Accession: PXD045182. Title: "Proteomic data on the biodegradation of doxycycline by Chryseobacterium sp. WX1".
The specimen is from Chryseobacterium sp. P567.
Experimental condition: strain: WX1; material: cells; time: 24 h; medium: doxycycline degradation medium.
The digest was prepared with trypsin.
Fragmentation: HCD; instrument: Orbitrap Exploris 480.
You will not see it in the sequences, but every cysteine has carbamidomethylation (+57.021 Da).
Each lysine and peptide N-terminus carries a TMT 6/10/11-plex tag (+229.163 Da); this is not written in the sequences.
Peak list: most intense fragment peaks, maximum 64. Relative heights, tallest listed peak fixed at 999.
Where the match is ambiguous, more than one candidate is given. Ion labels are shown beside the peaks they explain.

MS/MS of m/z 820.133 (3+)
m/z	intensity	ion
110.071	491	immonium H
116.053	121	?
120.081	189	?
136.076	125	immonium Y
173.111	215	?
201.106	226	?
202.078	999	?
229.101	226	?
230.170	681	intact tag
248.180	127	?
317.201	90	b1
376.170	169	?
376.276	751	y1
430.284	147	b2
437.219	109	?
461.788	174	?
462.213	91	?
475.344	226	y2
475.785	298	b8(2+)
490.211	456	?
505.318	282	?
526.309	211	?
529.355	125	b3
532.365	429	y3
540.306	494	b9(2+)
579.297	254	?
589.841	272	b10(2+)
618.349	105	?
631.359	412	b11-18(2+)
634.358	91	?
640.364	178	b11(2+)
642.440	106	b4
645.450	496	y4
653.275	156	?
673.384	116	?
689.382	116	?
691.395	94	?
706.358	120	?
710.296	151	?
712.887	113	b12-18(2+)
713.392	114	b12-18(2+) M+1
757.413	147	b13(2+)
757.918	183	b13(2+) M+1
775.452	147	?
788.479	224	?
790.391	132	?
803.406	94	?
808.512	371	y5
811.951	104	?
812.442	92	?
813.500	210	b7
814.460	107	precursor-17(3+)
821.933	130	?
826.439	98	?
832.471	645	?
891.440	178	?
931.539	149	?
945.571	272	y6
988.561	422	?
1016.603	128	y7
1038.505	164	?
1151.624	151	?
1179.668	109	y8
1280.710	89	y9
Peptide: SLVLGGGHEVTYAHYLGVK
Chance of being right: 99%
Modifications: only the fixed ones; Formula: C108[13C]8H182N26[15N]2O30; Calculated monoisotopic mass: 2457.3786 Da; Matched intensity: 49%; Bonds covered: 16 of 18; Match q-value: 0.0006; Protein match: Formimidoylglutamase (hutG, A0A0N0ZSP1); Position in protein: 115-133